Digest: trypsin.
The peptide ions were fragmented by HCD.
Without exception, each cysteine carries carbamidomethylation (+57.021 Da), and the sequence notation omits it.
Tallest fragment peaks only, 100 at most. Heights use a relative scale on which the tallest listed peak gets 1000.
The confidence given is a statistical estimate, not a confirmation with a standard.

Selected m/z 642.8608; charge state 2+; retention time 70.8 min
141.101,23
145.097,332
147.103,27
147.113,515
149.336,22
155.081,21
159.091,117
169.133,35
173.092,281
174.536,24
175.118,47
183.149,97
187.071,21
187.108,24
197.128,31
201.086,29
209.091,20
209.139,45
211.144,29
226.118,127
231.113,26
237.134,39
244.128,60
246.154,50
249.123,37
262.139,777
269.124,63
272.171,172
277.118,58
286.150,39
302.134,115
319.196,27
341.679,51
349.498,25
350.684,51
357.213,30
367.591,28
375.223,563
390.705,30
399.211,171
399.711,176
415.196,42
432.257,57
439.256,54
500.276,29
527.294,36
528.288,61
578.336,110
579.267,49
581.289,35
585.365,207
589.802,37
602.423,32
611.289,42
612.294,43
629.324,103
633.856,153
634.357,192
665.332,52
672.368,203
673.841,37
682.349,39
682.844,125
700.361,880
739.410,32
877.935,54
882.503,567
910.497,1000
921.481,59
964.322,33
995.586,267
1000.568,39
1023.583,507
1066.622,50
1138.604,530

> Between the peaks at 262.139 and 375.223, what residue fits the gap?
A gap of 113.084 fits leucine or isoleucine (L/I), residue mass 113.084.

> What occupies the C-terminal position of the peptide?
That is lysine (K).

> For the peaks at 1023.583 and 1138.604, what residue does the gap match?
gap=115.021; residue=aspartate (D); residue mass=115.027

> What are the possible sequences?
ERELTAPILDK
Confidence in the match: very strong, 99%
Alternatives: none found

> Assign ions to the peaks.
147.11,y1+
262.14,y2+
375.22,y3+
585.37,y5+
578.34,y10++
286.15,b2+
415.20,b3+
629.32,b5+
700.36,b6+
350.68,b6++
399.21,b7++
910.50,b8+
1023.58,b9+
1138.60,b10+
244.13,y2-H2O+
357.21,y3-H2O+
269.12,b2-NH3+
612.29,b5-NH3+
682.35,b6-H2O+
341.68,b6-H2O++
672.37,a6+
882.50,a8+
995.59,a9+
633.86,parent-H2O++
145.10,internal TA-CO
155.08,internal TA-H2O
173.09,internal TA
183.15,internal PI-CO
211.14,internal PI
439.26,internal PILD
399.71,b7++ isotope
634.36,parent-H2O++ isotope

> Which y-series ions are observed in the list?
y1, y2, y3, y5 and y10.

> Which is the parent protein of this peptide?
Outer membrane protein (AZI86_12275, A0A150WM03, Bdellovibrio bacteriovorus), residues 111 to 121.

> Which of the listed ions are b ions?
b2, b3, b5, b6, b7, b8, b9 and b10.